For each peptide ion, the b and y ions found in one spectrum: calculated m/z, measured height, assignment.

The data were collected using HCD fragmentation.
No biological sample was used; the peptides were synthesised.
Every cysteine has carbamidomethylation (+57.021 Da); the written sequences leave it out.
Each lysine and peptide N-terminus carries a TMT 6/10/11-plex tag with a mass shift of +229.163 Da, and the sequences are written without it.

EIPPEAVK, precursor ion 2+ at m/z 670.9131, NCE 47
359.21 999 b1
376.28 260 y1
386.74 20 y5++
435.27 10 y6++
472.30 140 b2
475.34 90 y2
546.38 140 y3
569.35 20 b3
675.42 50 y4
772.48 110 y5
869.53 90 y6

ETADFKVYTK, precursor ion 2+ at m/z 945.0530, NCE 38
359.21 500 b1
376.28 500 y1
460.26 260 b2
477.32 430 y2
531.30 180 b3
548.86 70 y5++
575.83 180 b6++
622.39 999 y6++
625.36 150 b7++
640.39 659 y3
646.32 989 b4
679.91 60 y7++
706.89 170 b8++
715.43 90 y8++
739.46 430 y4
757.42 120 b9++
765.95 350 y9++
793.39 190 b5
1096.71 150 y5
1150.65 410 b6
1243.78 420 y6
1249.72 250 b7
1358.81 80 y7
1412.78 150 b8
1429.85 90 y8
1513.83 80 b9
1530.89 110 y9

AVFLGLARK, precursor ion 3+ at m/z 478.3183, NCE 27
301.21 473 b1
302.21 158 y3++
358.75 79 y4++
376.28 920 y1
387.26 105 y5++
400.28 526 b2
443.81 79 y6++
517.34 368 y7++
529.34 394 b8++
547.34 894 b3
566.87 500 y8++
660.43 237 b4
717.45 999 b5
830.53 184 b6

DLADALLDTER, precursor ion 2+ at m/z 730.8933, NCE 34
175.12 466 y1
345.20 400 b1
405.21 999 y3
458.28 200 b2
529.32 133 b3
644.35 733 b4
715.38 333 b5
817.44 666 y7
828.47 400 b6
932.47 67 y8
941.55 133 b7
1003.51 133 y9
1056.58 466 b8
1116.59 200 y10

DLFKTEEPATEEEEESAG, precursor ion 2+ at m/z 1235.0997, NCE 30
147.08 10 y2
234.11 20 y3
345.20 160 b1
363.15 10 y4
458.28 50 b2
492.19 20 y5
605.35 60 b3
621.24 10 y6
745.42 150 b9++
750.28 20 y7
795.94 120 b10++
860.46 260 b11++
924.99 310 b12++
962.61 100 b4
989.51 480 b13++
1054.03 659 b14++
1063.66 40 b5
1118.55 999 b15++
1148.46 130 y11
1162.07 599 b16++
1192.70 130 b6
1197.58 310 b17++
1277.50 20 y12
1321.74 370 b7
1489.83 50 b9
1590.88 20 b10
1719.92 20 b11
1848.96 10 b12

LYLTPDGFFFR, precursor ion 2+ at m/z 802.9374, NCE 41
175.12 350 y1
322.19 70 y2
343.25 529 b1
469.26 50 y3
506.32 470 b2
616.32 20 y4
619.40 310 b3
673.35 999 y5
720.45 300 b4
788.37 20 y6
885.43 130 y7
932.53 80 b6
986.47 50 y8
989.55 100 b7
1099.56 60 y9
1136.62 30 b8
1262.62 90 y10
1430.76 20 b10

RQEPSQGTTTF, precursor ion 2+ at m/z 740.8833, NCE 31
166.09 120 y1
267.13 370 y2
368.18 50 y3
386.27 120 b1
414.23 70 b5++
478.26 190 b6++
506.77 180 b7++
514.33 80 b2
557.30 480 b8++
607.82 929 b9++
643.37 619 b3
654.31 40 y6
658.34 999 b10++
827.46 110 b5
838.39 350 y8
955.52 210 b6
1012.54 130 b7
1113.58 250 b8
1214.63 180 b9
1315.68 40 b10

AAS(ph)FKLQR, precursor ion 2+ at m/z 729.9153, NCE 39
175.12 999 y1
301.21 529 b1
303.18 160 y2
372.24 290 b2
416.26 120 y3
460.80 70 y5++
522.29 40 b5++
773.52 80 y4
920.59 170 y5

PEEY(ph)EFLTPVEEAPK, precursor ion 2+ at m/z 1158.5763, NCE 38
376.28 260 y1
456.27 160 b2
473.33 999 y2
544.37 260 y3
585.31 170 b3
673.41 120 y4
802.45 90 y5
828.34 100 b4
901.52 30 y6
957.38 180 b5
998.57 270 y7
1099.62 80 y8
1104.45 210 b6
1212.70 20 y9
1217.53 170 b7
1318.58 60 b8
1772.79 30 b12

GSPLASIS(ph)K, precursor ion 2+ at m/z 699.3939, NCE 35
287.19 320 b1
374.22 999 b2
376.28 719 y1
471.28 30 b3
543.27 30 y2
584.36 370 b4
655.40 440 b5
742.43 260 b6
855.51 80 b7

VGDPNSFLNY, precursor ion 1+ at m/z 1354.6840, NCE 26
329.24 50 b1
386.26 20 b2
501.29 999 b3
598.34 10 b4
712.38 80 b5
799.41 100 b6
854.40 160 y7
946.48 200 b7
1026.45 40 y9
1059.57 280 b8
1173.61 260 b9

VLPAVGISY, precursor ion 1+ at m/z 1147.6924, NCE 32
269.11 30 y2
329.24 709 b1
442.32 999 b2
538.29 20 y5
539.38 50 b3
610.41 320 b4
706.38 100 y7
709.48 190 b5
766.50 210 b6
819.46 30 y8
879.59 100 b7
966.62 40 b8